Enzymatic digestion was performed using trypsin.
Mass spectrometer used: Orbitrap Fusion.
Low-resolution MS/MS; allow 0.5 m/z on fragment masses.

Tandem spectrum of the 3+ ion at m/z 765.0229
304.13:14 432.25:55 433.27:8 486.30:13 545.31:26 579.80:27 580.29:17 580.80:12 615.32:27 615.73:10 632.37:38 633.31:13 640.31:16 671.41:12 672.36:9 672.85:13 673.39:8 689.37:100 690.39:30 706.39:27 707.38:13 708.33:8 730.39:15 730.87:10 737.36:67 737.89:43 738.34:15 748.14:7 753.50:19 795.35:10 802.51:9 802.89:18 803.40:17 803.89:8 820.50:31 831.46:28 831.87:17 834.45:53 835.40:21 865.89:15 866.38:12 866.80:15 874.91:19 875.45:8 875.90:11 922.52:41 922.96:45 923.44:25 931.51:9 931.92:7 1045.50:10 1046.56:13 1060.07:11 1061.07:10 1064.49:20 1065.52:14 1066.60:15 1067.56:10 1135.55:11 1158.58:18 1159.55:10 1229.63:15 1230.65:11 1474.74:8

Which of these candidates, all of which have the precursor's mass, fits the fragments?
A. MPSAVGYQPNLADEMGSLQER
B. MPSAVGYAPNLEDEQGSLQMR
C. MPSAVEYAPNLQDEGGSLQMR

Option A. A count of matched b and y ions gives 17 for A, 6 for B and 4 for C.

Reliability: almost certain
Fragment annotation: y_2 (304.13) | y_3 (432.25) | y_3 isotope (433.27) | b_5 (486.30) | y_4 (545.31) | b_11++ (579.80) | b_12++ or y_5-NH3 (615.32) | y_5 (632.37) | y_5 isotope (633.31) | y_6-H2O (671.41) | b_13++ or y_12-H2O++ (672.85) | y_6 (689.37) | y_6 isotope (690.39) | b_7 (706.39) | b_7 isotope (707.38) | y_13++ (730.39) | b_14++ (737.36) | b_15++ (802.89) | y_7 (820.50) | b_16++ (831.46) | b_8 (834.45) | b_8 isotope (835.40) | b_17-H2O++ (865.89) | b_17++ (874.91) | b_18-H2O++ (922.52) | b_18++ (931.92) | b_10 (1045.50) | y_9-H2O (1046.56) | b_20++ (1060.07) | y_9 (1064.49) | y_9 isotope (1065.52) | y_10 (1135.55) | b_11 (1158.58) | b_11 isotope (1159.55) | b_12 (1229.63) | b_12 isotope (1230.65)